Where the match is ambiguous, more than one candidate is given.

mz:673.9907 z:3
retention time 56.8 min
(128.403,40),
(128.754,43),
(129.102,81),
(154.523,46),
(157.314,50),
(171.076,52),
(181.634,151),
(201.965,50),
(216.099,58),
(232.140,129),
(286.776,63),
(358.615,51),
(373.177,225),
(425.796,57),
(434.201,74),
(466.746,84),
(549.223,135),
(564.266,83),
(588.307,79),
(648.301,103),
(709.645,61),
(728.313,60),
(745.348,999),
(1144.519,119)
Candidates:
#1 NTKPPSFSDSTIPVDSDGR: 90%
PTMs: none; Molecular formula: C85H134N24O33; Theoretical neutral mass: 2018.9545 Da; Precursor mass error: -2.1 ppm; Intensity explained: 66%; Bond coverage: 6 of 18; Source protein: High affinity nitrate transporter 2.7 (NRT2.7, Q9LYK2); Protein's organism: Arabidopsis thaliana; Order not fixed by the main ion series: N1-T2, K3-I12, S16-D17, G18-R19
Marked peaks:
216.099,b2
232.140,y2
373.177,y7 2+
434.201,y4
549.223,y5
648.301,y6
728.313,y7-NH3
745.348,y7
1144.519,b11-H2O

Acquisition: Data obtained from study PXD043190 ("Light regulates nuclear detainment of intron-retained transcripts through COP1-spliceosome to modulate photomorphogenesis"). The origin of the sample is Arabidopsis thaliana. The sample: genotype: DCS2 overexpression (YFP tag); treatment: immunoprecipitation bait DCS2 (YFP tag). Proteins were digested with trypsin. Note that the data were acquired on Orbitrap Fusion with HCD fragmentation.